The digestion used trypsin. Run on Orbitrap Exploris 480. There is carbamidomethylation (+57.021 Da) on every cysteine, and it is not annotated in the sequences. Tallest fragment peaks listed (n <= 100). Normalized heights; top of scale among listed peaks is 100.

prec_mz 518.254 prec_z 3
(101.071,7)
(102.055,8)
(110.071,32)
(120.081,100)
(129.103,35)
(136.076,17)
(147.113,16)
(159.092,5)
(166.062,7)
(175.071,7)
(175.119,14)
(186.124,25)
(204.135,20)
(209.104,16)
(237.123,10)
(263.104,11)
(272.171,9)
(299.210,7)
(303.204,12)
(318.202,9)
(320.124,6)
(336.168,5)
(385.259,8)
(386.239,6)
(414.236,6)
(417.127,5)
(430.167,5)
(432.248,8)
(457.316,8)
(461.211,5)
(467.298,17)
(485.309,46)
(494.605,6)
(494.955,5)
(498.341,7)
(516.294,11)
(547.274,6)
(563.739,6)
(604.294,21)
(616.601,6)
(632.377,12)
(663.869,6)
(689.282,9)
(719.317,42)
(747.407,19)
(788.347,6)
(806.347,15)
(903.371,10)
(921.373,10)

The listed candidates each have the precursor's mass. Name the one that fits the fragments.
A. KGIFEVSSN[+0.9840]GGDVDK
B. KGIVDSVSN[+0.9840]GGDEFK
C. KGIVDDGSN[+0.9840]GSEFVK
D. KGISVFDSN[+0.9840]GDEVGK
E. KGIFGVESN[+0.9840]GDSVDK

Answer: D
Matches among the b and y ions: 3 for A, 3 for B, 3 for C, 15 for D and 3 for E.

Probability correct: 0.99
Interpreted peaks: imm. E 102.055, imm. F 120.081, y1-H2O 129.103, y1 147.113, b2 186.124, y2 204.135, int FD 263.104, b3 299.210, y3 303.204, b4 386.239, y4-H2O 414.236, int N[+0.9840]GDE 417.127, y4 432.248, a5 457.316, b5-H2O 467.298, b5 485.309, y5 547.274, y6 604.294, b6 632.377, y7 719.317, b7 747.407, y8-H2O 788.347, y8 806.347, y9-H2O 903.371, y9 921.373